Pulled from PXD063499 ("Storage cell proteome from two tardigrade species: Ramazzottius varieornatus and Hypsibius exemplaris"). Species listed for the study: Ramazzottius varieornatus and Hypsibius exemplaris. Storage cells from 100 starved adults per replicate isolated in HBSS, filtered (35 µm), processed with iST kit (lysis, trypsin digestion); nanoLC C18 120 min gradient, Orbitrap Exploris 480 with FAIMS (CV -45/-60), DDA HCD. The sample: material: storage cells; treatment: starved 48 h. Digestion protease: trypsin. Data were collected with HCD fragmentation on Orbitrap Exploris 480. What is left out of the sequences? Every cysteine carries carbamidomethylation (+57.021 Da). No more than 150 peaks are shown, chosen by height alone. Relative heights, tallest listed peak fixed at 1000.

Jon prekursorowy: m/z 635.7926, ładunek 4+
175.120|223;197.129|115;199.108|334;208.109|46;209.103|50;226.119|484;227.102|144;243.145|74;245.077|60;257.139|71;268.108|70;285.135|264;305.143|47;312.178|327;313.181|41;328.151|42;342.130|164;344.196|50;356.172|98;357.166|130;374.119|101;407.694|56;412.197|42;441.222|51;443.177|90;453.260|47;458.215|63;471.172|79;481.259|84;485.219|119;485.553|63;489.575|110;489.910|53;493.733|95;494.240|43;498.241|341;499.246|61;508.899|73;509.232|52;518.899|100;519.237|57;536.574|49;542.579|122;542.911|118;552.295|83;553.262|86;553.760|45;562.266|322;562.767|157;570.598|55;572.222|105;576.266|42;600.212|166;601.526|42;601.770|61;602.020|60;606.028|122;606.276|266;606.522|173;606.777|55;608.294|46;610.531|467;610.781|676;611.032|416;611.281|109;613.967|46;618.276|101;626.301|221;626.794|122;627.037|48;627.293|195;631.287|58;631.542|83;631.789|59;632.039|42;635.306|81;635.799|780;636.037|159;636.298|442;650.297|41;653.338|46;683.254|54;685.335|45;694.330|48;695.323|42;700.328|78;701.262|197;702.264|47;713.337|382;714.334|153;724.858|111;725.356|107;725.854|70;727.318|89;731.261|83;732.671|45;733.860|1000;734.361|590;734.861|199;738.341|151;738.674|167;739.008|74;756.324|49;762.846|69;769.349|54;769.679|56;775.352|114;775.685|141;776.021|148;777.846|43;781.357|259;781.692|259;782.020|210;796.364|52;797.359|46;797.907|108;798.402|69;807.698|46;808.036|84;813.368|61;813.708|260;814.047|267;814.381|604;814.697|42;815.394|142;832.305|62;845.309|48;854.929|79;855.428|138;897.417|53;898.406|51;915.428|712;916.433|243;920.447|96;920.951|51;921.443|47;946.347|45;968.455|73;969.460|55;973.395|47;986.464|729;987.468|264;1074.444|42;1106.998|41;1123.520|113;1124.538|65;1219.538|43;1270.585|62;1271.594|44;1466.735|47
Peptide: TPEDEEMNKPVFHATTSQGEHR (very strong, 99%)
Modified residues: none; Elemental formula: C106H162N32O39S; Precursor mass error: +0.6 ppm; Intensity explained: 75%; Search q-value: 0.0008; Precursor neutral mass: 2539.141 Da; Termini: one end was not made by the enzyme; Residues the ladder does not order: V11-F12
Ion assignments:
y13^2	733.860
y9	986.464
y8	915.428
y21^4 13C	610.781
y7	814.381
y13^2 13C	734.361
y21^4	610.531
y21^4 13C2	611.032
y6	713.337
y4	498.241
b2	199.108
y2	312.178
y10^2	562.266
y21^3 13C	814.047
y9 13C	987.468
int. FH	285.135
y21^3	813.708
y20^3 13C	781.692
y20^3	781.357
y8 13C	916.433
y1	175.120
y5	626.301
y20^3 13C2	782.020
y13^2 13C2	734.861
b6	701.262
y11-NH3^2	627.293
y19^3 13C	738.674
int. PEDEE	600.212
int. PED	342.130
y10^2 13C	562.767
y19^3	738.341
int. PE	227.102
y15^2 13C	855.428
y6^2	357.166
b14^3	542.579
y11-H2O^2	626.794
y9-NH3^2	485.219
b14^3 13C	542.911
int. PV	197.129
y10	1123.520
y13-H2O^2	724.858
y13^3	489.575
y21^4 13C3	611.281
y14^2	797.907
y13-H2O^2 13C	725.356
b5	572.222
int. EDE	374.119
b13^3	518.899
int. FHA	356.172
y16^2	920.447
y9^2	493.733
b4	443.177
y10-H2O^2	553.262
int. PVFH	481.259
int. PVFHA	552.295
precursor-NH3^4	631.542
int. PEDE	471.172
y15^2	854.929
y19^3 13C2	739.008
int. NK	243.145
y9-H2O	968.455
int. FH-CO	257.139
y13-H2O^2 13C2	725.854
y14^2 13C	798.402
y8^2	458.215
b7	832.305
precursor^2	1270.585
b14^2	813.368
y4 13C	499.246
int. ED	245.077
precursor-NH3^4 13C	631.789
precursor-H2O^4	631.287
b13^3 13C	519.237
y7^2	407.694
y9-H2O 13C	969.460
b6-H2O	683.254
y13^3 13C	489.910
y8-H2O	897.417
y7-H2O	796.364
y16^2 13C	920.951
y8-NH3	898.406
y3	441.222
int. PVF	344.196
int. HA	209.103
b6 13C	702.264
y5-NH3^2	305.143
y5-H2O	608.294
y16^3	613.967
int. PVFHAT	653.338
y10-H2O^2 13C	553.760
b8	946.347
y12^2	685.335
y9^2 13C	494.240
b13^2	777.846
b3	328.151
b9	1074.444
b15^3	576.266
precursor-NH3^4 13C2	632.039
y6-H2O	695.323
y2 13C	313.181
y19^2	1106.998